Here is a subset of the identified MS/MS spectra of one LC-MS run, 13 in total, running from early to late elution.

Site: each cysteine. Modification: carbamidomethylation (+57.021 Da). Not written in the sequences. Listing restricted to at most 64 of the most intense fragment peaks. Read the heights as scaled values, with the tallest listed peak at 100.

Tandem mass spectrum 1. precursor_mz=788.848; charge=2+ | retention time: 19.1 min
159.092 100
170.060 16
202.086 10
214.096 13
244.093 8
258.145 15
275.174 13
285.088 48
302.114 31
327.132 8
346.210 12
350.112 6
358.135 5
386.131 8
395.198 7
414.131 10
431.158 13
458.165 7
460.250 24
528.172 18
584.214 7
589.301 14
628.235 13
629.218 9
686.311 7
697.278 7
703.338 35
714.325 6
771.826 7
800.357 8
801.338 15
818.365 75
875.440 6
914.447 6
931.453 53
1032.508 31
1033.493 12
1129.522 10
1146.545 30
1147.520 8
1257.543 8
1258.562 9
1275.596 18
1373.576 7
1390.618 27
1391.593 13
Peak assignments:
ion	m/z
W immonium	159.092
internal EN	244.093
y(2)-NH3	258.145
y(2)	275.174
b(2)	302.114
y(3)	346.210
internal NEN	358.135
b(3)	431.158
y(4)	460.250
b(4)-NH3	528.172
y(5)	589.301
b(5)-H2O	628.235
b(5)-NH3	629.218
y(6)-NH3	686.311
y(6)	703.338
y(7)-H2O	800.357
y(7)-NH3	801.338
y(7)	818.365
y(8)	931.453
y(9)	1032.508
y(10)-NH3	1129.522
y(10)	1146.545
y(11)-NH3	1258.562
y(11)	1275.596
y(12)-NH3	1373.576
y(12)	1390.618
Leading candidate: WDENTIDNENAQK - 99%
Mods: none; Molecular formula: C65H97N19O27; Calculated mass: 1575.6801 Da; Matched intensity: 74%; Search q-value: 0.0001; Measured neutral mass: 1575.681 Da

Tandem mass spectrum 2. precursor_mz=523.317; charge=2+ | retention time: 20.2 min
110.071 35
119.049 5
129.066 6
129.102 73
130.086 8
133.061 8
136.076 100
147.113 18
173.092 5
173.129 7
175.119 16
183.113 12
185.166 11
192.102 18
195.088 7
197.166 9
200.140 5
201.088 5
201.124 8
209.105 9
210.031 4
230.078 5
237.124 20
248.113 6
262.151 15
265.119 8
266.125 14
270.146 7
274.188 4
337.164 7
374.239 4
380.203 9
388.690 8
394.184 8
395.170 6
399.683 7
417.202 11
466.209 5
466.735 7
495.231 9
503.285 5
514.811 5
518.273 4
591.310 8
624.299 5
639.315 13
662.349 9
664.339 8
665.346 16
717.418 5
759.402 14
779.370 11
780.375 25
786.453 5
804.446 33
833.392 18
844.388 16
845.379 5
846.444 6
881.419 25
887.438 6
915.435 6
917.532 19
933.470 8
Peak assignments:
ion	m/z
y(1)-H2O	129.102
y(1)-NH3	130.086
y(1)	147.113
y(3)	374.239
y(4)	503.285
precursor-NH3^2	514.811
y(6)	717.418
y(7)	804.446
y(8)	917.532
Leading candidate: KLSTIENLK - 90%
Mods: none; Molecular formula: C46H84N12O15; Calculated mass: 1044.6179 Da; Matched intensity: 21%; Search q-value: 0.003; Measured neutral mass: 1044.619 Da

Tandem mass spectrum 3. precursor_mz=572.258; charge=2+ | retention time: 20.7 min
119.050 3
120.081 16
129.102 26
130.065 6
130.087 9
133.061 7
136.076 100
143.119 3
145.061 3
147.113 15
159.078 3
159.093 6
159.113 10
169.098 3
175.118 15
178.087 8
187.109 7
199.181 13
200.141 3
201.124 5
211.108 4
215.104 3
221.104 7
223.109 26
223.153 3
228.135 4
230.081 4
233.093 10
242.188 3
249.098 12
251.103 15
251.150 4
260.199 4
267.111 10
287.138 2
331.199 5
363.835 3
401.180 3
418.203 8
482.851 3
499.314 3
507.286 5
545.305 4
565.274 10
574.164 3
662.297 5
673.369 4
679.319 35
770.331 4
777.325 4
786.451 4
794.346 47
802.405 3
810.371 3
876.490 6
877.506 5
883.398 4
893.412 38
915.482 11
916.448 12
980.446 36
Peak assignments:
ion	m/z
F immonium	120.081
Y immonium	136.076
internal SV-CO	159.113
internal SV-H2O	169.098
y(1)	175.118
internal SV	187.109
internal VD	215.104
a(2)	223.109
b(2)-H2O	233.093
b(2)	251.103
y(2)-NH3	287.138
y(3)-NH3	401.180
y(3)	418.203
y(4)	565.274
y(5)-NH3	662.297
y(5)	679.319
y(6)-NH3	777.325
y(6)	794.346
y(7)	893.412
y(8)	980.446
Leading candidate: YSVDNFNER - 99%
Mods: none; Molecular formula: C49H70N14O18; Calculated mass: 1142.4993 Da; Matched intensity: 61%; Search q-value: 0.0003; Measured neutral mass: 1142.501 Da

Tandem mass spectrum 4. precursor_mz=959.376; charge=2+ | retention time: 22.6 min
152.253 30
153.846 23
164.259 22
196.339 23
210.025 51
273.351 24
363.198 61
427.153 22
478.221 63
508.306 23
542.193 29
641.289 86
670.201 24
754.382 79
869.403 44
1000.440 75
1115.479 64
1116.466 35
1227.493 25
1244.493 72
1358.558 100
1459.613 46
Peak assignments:
ion	m/z
y(3)	363.198
y(4)	478.221
b(5)-H2O	542.193
y(5)	641.289
y(6)	754.382
y(7)	869.403
y(8)	1000.440
y(9)	1115.479
y(10)-NH3	1227.493
y(10)	1244.493
y(11)	1358.558
y(12)	1459.613
Leading candidate: DDNNTNEDMDLYDTSR - 99%
Mods: none; Molecular formula: C74H112N22O36S; Calculated mass: 1916.7330 Da; Matched intensity: 73%; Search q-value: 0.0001; Measured neutral mass: 1916.737 Da

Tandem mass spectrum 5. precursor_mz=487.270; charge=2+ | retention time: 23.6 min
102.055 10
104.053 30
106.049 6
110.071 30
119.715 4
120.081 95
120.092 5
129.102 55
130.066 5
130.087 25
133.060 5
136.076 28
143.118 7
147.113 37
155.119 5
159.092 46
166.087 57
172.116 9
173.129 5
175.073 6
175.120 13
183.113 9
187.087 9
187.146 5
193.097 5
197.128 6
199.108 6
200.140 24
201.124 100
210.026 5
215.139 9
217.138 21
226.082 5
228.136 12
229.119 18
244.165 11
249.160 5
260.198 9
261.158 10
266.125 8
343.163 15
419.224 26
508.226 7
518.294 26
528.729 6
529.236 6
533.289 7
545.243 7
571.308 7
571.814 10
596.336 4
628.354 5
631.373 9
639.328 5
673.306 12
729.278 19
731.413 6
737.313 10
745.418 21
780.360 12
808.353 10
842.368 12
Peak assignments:
ion	m/z
y(1)-H2O	129.102
y(1)-NH3	130.087
y(1)	147.113
a(2)	201.124
b(2)	229.119
y(2)	261.158
b(3)	343.163
y(4)	419.224
y(5)	518.294
y(6)	631.373
y(7)	745.418
Leading candidate: DLNLVGTNK - 99%
Mods: none; Molecular formula: C41H72N12O15; Calculated mass: 972.5240 Da; Matched intensity: 34%; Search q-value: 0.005; Measured neutral mass: 972.525 Da

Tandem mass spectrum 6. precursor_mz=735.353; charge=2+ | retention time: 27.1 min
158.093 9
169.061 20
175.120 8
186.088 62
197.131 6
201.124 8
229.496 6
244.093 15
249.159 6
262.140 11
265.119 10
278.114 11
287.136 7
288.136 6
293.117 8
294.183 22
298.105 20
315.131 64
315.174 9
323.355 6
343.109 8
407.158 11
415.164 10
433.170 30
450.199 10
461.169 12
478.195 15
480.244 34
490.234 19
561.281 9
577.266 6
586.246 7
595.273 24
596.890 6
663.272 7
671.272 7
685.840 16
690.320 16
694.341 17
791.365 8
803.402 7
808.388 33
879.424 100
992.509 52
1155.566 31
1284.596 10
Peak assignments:
ion	m/z
a(2)	158.093
b(2)-NH3	169.061
b(2)	186.088
internal NE	244.093
internal EY-CO	265.119
a(3)	287.136
internal EY	293.117
y(2)	294.183
b(3)-NH3	298.105
b(3)	315.131
internal NEY	407.158
a(4)	450.199
b(4)-NH3	461.169
b(4)	478.195
y(4)	480.244
y(5)-H2O	577.266
y(5)	595.273
y(6)	694.341
y(7)-NH3	791.365
y(7)	808.388
y(8)	879.424
y(9)	992.509
y(10)	1155.566
Leading candidate: ANEYIANVDGEFK - 99%
Mods: none; Molecular formula: C65H96N16O23; Calculated mass: 1468.6834 Da; Matched intensity: 72%; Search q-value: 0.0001; Measured neutral mass: 1468.691 Da

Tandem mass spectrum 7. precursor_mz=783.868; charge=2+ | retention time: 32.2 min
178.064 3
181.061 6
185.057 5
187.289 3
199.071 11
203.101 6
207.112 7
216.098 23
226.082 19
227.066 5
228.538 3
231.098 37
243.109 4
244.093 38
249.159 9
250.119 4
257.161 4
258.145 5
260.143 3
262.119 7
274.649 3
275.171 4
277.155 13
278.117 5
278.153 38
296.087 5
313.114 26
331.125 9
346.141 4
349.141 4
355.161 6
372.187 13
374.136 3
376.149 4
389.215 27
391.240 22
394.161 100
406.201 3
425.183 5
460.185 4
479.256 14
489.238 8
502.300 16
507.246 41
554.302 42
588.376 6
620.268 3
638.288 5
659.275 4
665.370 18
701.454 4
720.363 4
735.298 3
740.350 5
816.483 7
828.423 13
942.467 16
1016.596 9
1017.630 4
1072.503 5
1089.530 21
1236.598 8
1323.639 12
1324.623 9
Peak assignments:
ion	m/z
a(2)	216.098
b(2)-H2O	226.082
b(2)-NH3	227.066
b(2)	244.093
y(2)-H2O	257.161
y(2)-NH3	258.145
y(2)	275.171
b(3)-H2O	313.114
b(3)	331.125
y(3)-NH3	372.187
y(3)	389.215
y(6)-NH3^2	406.201
internal FNY	425.183
b(4)-H2O	460.185
y(4)	502.300
y(5)	665.370
y(6)	828.423
y(7)	942.467
y(8)-NH3	1072.503
y(8)	1089.530
y(9)	1236.598
y(10)	1323.639
Leading candidate: NESFFNYYINQK - 99%
Mods: none; Molecular formula: C73H99N17O22; Calculated mass: 1565.7151 Da; Matched intensity: 38%; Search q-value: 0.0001; Measured neutral mass: 1565.721 Da

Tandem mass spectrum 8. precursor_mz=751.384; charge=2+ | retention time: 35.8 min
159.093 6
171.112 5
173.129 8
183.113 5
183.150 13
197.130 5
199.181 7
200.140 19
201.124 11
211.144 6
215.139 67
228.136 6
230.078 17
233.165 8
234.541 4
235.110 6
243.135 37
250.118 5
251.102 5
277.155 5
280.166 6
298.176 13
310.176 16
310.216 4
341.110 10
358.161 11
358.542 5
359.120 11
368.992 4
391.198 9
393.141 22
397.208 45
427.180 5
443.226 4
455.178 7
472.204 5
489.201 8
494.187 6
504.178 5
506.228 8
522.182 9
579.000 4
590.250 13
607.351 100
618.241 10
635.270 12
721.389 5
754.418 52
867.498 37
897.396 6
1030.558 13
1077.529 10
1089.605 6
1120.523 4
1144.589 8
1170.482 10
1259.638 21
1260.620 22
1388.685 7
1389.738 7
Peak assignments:
ion	m/z
internal IS-CO	173.129
internal IS-H2O	183.113
internal PI-CO	183.150
internal IS	201.124
internal PI	211.144
a(2)	215.139
internal DN	230.078
b(2)	243.135
internal SY	251.102
internal YL	277.155
internal PIS-H2O	280.166
internal PIS	298.176
y(2)	310.176
internal EDN-H2O	341.110
b(3)	358.161
internal EDN	359.120
internal NYL	391.198
internal DNY	393.141
y(3)	397.208
b(4)-NH3	455.178
b(4)	472.204
internal DNYL	506.228
internal EDNY	522.182
y(5)	607.351
b(5)-NH3	618.241
b(5)	635.270
y(6)	754.418
y(7)	867.498
y(8)	1030.558
y(9)	1144.589
y(10)	1259.638
y(11)	1388.685
Leading candidate: IEDNYLFPISYK - 99%
Mods: none; Molecular formula: C72H104N14O21; Calculated mass: 1500.7500 Da; Matched intensity: 75%; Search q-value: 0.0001; Measured neutral mass: 1500.753 Da

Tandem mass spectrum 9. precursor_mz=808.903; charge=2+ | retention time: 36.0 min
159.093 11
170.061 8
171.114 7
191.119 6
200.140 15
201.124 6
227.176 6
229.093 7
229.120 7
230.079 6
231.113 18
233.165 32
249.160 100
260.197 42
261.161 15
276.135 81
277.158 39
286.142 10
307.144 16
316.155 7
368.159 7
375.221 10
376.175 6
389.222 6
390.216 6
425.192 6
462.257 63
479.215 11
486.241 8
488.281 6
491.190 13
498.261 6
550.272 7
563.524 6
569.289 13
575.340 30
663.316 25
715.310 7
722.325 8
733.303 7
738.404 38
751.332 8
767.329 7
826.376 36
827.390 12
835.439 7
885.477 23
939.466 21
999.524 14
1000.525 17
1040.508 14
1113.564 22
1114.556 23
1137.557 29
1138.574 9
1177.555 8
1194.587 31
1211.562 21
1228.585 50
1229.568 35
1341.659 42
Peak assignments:
ion	m/z
internal IS	201.124
internal NN	229.093
internal LD	229.120
internal DN	230.079
internal FL-CO	233.165
internal YI-CO	249.160
y(2)	260.197
internal FL	261.161
b(3)	276.135
internal YI	277.158
y(3)	375.221
b(4)	389.222
y(4)	462.257
internal YISD	479.215
b(5)-H2O	486.241
internal DNNF	491.190
y(5)	575.340
b(7)-NH3	715.310
y(6)	738.404
y(7)	885.477
y(8)	999.524
y(8)+i	1000.525
y(9)	1113.564
y(10)-NH3	1211.562
y(10)	1228.585
y(11)	1341.659
Leading candidate: GAFLDNNFYISDIK - 99%
Mods: none; Molecular formula: C75H109N17O23; Calculated mass: 1615.7882 Da; Matched intensity: 61%; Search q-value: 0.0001; Measured neutral mass: 1615.791 Da

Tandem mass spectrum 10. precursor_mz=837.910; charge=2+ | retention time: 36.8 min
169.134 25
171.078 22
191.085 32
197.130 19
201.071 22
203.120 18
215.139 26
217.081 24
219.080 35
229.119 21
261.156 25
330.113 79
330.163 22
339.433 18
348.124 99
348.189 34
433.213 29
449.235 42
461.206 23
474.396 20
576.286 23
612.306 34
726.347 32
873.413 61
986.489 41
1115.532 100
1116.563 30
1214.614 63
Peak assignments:
ion	m/z
a(2)	191.085
b(2)-H2O	201.071
internal SE	217.081
b(2)	219.080
internal VE	229.119
y(2)	261.156
b(3)-H2O	330.113
b(3)	348.124
y(3)	348.189
a(4)	433.213
y(4)	449.235
b(4)	461.206
y(5)	612.306
y(6)	726.347
y(7)	873.413
y(8)	986.489
y(9)	1115.532
y(10)	1214.614
Leading candidate: MSEIVEIFNYTSNK - 99%
Mods: none; Molecular formula: C74H115N17O25S; Calculated mass: 1673.7971 Da; Matched intensity: 78%; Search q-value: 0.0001; Measured neutral mass: 1673.805 Da

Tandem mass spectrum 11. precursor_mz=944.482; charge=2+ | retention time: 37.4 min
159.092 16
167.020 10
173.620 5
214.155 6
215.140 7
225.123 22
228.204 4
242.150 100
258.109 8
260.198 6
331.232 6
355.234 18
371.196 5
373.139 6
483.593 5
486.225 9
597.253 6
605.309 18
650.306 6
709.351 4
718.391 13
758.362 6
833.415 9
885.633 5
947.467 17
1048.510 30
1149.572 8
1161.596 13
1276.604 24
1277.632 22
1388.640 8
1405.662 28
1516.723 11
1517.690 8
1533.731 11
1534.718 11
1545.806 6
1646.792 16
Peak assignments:
ion	m/z
a(2)	214.155
internal LT	215.140
b(2)-NH3	225.123
b(2)	242.150
internal QE	258.109
y(2)	260.198
y(3)	331.232
b(3)	355.234
internal LQE	371.196
y(5)	605.309
b(6)-H2O	709.351
y(6)	718.391
y(13)-H2O^2	758.362
y(7)	833.415
y(8)	947.467
y(9)	1048.510
y(10)	1161.596
y(11)	1276.604
y(12)-NH3	1388.640
y(12)	1405.662
y(13)	1533.731
y(14)	1646.792
Leading candidate: LQLQEDLTNDICNALK - 99%
Mods: only the fixed ones; Molecular formula: C79H134N22O29S; Calculated mass: 1886.9408 Da; Matched intensity: 73%; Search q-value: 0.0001; Measured neutral mass: 1886.949 Da

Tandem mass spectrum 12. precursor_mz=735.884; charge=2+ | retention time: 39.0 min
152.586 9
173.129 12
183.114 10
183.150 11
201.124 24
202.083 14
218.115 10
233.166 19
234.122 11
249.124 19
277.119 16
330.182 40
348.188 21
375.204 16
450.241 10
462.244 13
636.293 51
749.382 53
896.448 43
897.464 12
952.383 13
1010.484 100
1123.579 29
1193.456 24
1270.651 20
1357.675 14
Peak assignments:
ion	m/z
a(2)	173.129
b(2)-H2O	183.114
b(2)	201.124
b(3)-H2O	330.182
b(3)	348.188
y(3)	375.204
y(6)	636.293
y(7)	749.382
y(8)	896.448
y(9)	1010.484
y(10)	1123.579
y(11)	1270.651
y(12)	1357.675
Leading candidate: LSFINFISSSEAR - 99%
Mods: none; Molecular formula: C66H103N17O21; Calculated mass: 1469.7514 Da; Matched intensity: 70%; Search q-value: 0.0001; Measured neutral mass: 1469.753 Da

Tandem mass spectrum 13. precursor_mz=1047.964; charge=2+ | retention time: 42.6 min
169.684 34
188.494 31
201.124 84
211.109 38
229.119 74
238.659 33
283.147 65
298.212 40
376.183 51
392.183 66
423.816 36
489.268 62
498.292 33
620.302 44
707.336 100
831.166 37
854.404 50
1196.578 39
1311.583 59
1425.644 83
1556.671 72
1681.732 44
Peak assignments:
ion	m/z
a(2)	201.124
b(2)-H2O	211.109
b(2)	229.119
y(3)	376.183
b(3)	392.183
y(4)	489.268
y(5)	620.302
y(6)	707.336
y(7)	854.404
y(10)	1196.578
y(11)	1311.583
y(12)	1425.644
y(13)	1556.671
Leading candidate: EVYFMNDNDLFSMLNDK - 99%
Mods: none; Molecular formula: C92H135N21O31S2; Calculated mass: 2093.9074 Da; Matched intensity: 70%; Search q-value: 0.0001; Measured neutral mass: 2093.913 Da

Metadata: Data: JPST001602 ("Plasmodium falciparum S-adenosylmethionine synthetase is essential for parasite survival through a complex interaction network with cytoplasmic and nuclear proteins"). Sample conditions: organism: Plasmodium falciparum; strain: NF54; extract: streptavidin pull-down of biotinylated proteins; method: nanoLC-MS/MS Orbitrap Exploris 480 DDA positive mode. The proteins had been digested by trypsin. These are HCD spectra.